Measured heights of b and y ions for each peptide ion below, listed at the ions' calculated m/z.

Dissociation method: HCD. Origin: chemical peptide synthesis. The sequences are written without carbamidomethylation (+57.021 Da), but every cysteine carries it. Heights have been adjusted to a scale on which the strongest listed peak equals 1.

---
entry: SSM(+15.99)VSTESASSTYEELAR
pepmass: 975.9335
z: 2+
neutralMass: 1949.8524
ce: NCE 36
mz_array: [175.119, 246.156, 322.107, 359.240, 421.175, 488.283, 508.207, 617.325, 780.389, 881.436, 968.468, 1055.500, 1126.537, 1213.570, 1342.612, 1443.660, 1530.692, 1629.760]
intensity_array: [0.45, 0.10, 0.66, 0.24, 0.19, 0.27, 0.12, 0.16, 0.24, 0.19, 0.36, 0.67, 0.46, 1.00, 0.44, 0.54, 0.87, 0.19]
annotation: ["y1", "y2", "b3", "y3", "b4", "y4", "b5", "y5", "y6", "y7", "y8", "y9", "y10", "y11", "y12", "y13", "y14", "y15"]

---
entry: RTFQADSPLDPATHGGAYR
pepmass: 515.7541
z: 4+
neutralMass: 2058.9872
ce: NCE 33
mz_array: [175.119, 258.156, 267.145, 302.664, 310.491, 330.664, 360.177, 381.188, 403.693, 405.224, 409.219, 416.707, 418.879, 465.233, 466.241, 522.747, 523.262, 533.283, 579.289, 604.320, 627.815, 635.303, 660.321, 671.331, 719.347, 761.369, 806.379, 832.406, 929.459, 1044.486]
intensity_array: [0.16, 0.05, 0.09, 0.03, 0.03, 0.12, 0.03, 0.16, 0.05, 0.16, 0.06, 0.08, 0.27, 1.00, 0.22, 0.33, 0.43, 0.44, 0.21, 0.22, 0.33, 0.05, 0.24, 0.11, 0.40, 0.15, 0.20, 0.06, 0.32, 0.06]
annotation: ["y1", "b2", "b4^2", "b5^2", "y9^3", "y6^2", "b6^2", "y7^2", "b7^2", "b3", "y3", "y8^2", "y12^3", "y9^2", "y4", "y10^2", "y5", "b4", "y11^2", "b5", "y12^2", "y18^3", "y6", "y13^2", "b6", "y7", "b7", "y8", "y9", "y10"]

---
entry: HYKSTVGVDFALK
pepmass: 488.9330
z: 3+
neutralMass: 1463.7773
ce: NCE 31
mz_array: [147.113, 260.197, 301.130, 309.156, 331.234, 358.690, 429.224, 436.735, 478.302, 494.248, 516.257, 567.783, 593.329, 603.301, 617.304, 664.366, 692.398, 716.373, 749.419, 773.394, 848.488, 987.489, 1036.567, 1205.595]
intensity_array: [0.28, 0.19, 0.27, 0.05, 0.13, 0.03, 0.08, 0.02, 0.25, 0.19, 0.06, 0.05, 0.36, 0.08, 0.07, 0.02, 0.14, 0.02, 1.00, 0.06, 0.13, 0.03, 0.05, 0.02]
annotation: ["y1", "y2", "b2", "b5^2", "y3", "b6^2", "b3", "b8^2", "y4", "b9^2", "b4", "b10^2", "y5", "b11^2", "b5", "y12^2", "y6", "b6", "y7", "b7", "y8", "b9", "y10", "b11"]

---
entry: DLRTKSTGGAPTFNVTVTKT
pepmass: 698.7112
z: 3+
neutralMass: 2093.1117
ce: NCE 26
mz_array: [120.066, 229.118, 248.160, 349.208, 385.219, 401.725, 430.235, 448.277, 458.746, 486.267, 494.265, 542.791, 549.324, 554.306, 589.824, 593.315, 614.362, 648.393, 666.849, 701.394, 723.870, 762.436, 773.405, 802.442, 823.928, 855.457, 859.463, 873.463, 909.504, 916.485, 923.987, 987.522, 988.034, 1010.552, 1107.604, 1235.663, 1292.684]
intensity_array: [0.02, 0.03, 0.18, 0.20, 0.06, 0.04, 0.02, 0.07, 0.03, 0.04, 0.52, 0.12, 0.14, 1.00, 0.03, 0.11, 0.04, 0.06, 0.10, 0.03, 0.18, 0.09, 0.18, 0.03, 0.17, 0.02, 0.06, 0.28, 0.12, 0.05, 0.30, 0.48, 0.02, 0.08, 0.35, 0.01, 0.01]
annotation: ["y1", "b2", "y2", "y3", "b3", "b7^2", "b8^2", "y4", "b9^2", "b4", "b10^2", "b11^2", "y5", "y10^2", "y11^2", "b12^2", "b5", "y6", "b13^2", "b6", "b14^2", "y7", "b15^2", "b7", "b16^2", "y17^2", "b8", "b17^2", "y8", "b9", "b18^2", "b10", "b19^2", "y9", "y10", "y12", "y13"]

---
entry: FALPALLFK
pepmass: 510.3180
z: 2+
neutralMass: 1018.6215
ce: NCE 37
mz_array: [147.113, 219.113, 294.181, 332.197, 344.723, 407.265, 429.250, 500.287, 520.349, 591.386, 613.371, 688.439, 726.455, 801.523, 872.560]
intensity_array: [0.12, 1.00, 0.27, 0.02, 0.29, 0.22, 0.07, 0.01, 0.16, 0.15, 0.02, 0.73, 0.01, 0.13, 0.06]
annotation: ["y1", "b2", "y2", "b3", "y6^2", "y3", "b4", "b5", "y4", "y5", "b6", "y6", "b7", "y7", "y8"]

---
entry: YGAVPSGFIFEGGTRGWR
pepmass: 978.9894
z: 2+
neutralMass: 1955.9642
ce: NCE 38
mz_array: [175.119, 221.092, 292.129, 418.220, 663.341, 783.894, 789.411, 833.428, 897.458, 1065.522, 1566.781]
intensity_array: [0.21, 0.93, 1.00, 0.09, 0.02, 0.40, 0.14, 0.07, 0.04, 0.03, 0.06]
annotation: ["y1", "b2", "b3", "y3", "y11^2", "y14^2", "y7", "y15^2", "y17^2", "y9", "y14"]

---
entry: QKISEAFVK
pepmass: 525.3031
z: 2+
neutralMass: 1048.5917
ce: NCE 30
mz_array: [147.113, 246.181, 257.161, 370.245, 393.250, 461.274, 464.287, 593.329, 680.361, 793.445, 804.425, 921.540]
intensity_array: [0.48, 0.29, 0.05, 0.09, 0.14, 0.08, 0.24, 0.14, 0.95, 1.00, 0.05, 0.04]
annotation: ["y1", "y2", "b2", "b3", "y3", "y8^2", "y4", "y5", "y6", "y7", "b7", "y8"]

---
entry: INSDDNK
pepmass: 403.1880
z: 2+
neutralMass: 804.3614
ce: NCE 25
mz_array: [147.113, 228.134, 261.156, 315.166, 376.183, 491.210, 545.220, 578.242, 692.285]
intensity_array: [0.06, 0.22, 0.20, 0.01, 0.08, 0.07, 0.01, 0.74, 1.00]
annotation: ["y1", "b2", "y2", "b3", "y3", "y4", "b5", "y5", "y6"]

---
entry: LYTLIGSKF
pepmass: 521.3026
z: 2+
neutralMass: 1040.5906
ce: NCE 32
mz_array: [166.086, 277.155, 294.181, 378.202, 381.213, 438.235, 438.763, 491.286, 551.319, 664.403, 765.451, 928.514]
intensity_array: [0.10, 0.44, 0.23, 0.28, 0.12, 0.56, 0.02, 0.05, 0.61, 0.27, 1.00, 0.24]
annotation: ["y1", "b2", "y2", "b3", "y3", "y4", "b8^2", "b4", "y5", "y6", "y7", "y8"]

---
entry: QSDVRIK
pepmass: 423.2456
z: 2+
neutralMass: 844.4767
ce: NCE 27
mz_array: [147.113, 258.187, 293.651, 350.193, 359.216, 416.298, 515.366, 630.393, 717.425]
intensity_array: [0.52, 0.60, 0.15, 0.91, 0.19, 0.75, 0.94, 1.00, 0.68]
annotation: ["y1", "y4^2", "b5^2", "b6^2", "y6^2", "y3", "y4", "y5", "y6"]

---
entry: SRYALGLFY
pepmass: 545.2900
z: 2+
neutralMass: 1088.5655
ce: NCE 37
mz_array: [182.081, 244.140, 324.677, 329.150, 381.219, 407.204, 478.241, 591.325, 648.346, 761.430, 908.499]
intensity_array: [0.76, 0.07, 0.02, 0.41, 0.01, 0.03, 0.08, 0.10, 0.93, 1.00, 0.19]
annotation: ["y1", "b2", "b6^2", "y2", "b7^2", "b3", "b4", "b5", "b6", "b7", "b8"]

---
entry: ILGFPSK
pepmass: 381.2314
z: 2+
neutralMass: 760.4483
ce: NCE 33
mz_array: [147.113, 234.145, 331.198, 528.318]
intensity_array: [0.14, 0.15, 1.00, 0.02]
annotation: ["y1", "y2", "y3", "b5"]

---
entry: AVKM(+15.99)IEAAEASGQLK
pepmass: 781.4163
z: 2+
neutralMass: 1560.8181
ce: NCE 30
mz_array: [147.113, 171.113, 260.197, 299.208, 388.255, 445.277, 446.243, 480.247, 515.766, 532.309, 559.327, 603.346, 632.316, 688.370, 696.364, 708.364, 732.389, 745.898, 759.407, 803.426, 830.444, 874.463, 959.487, 1003.505, 1030.524, 1116.589, 1174.577, 1263.625, 1302.636, 1391.720]
intensity_array: [0.08, 0.04, 0.13, 0.25, 0.04, 0.14, 0.27, 0.02, 0.02, 0.17, 0.17, 0.23, 0.03, 0.14, 1.00, 0.01, 0.24, 0.07, 0.07, 0.33, 0.05, 0.48, 0.04, 0.68, 0.04, 0.62, 0.02, 0.40, 0.03, 0.06]
annotation: ["y1", "b2", "y2", "b3", "y3", "y4", "b4", "b9^2", "b10^2", "y5", "b5", "y6", "y12^2", "b6", "y13^2", "b14^2", "y7", "y14^2", "b7", "y8", "b8", "y9", "b9", "y10", "b10", "y11", "b12", "y12", "b13", "y13"]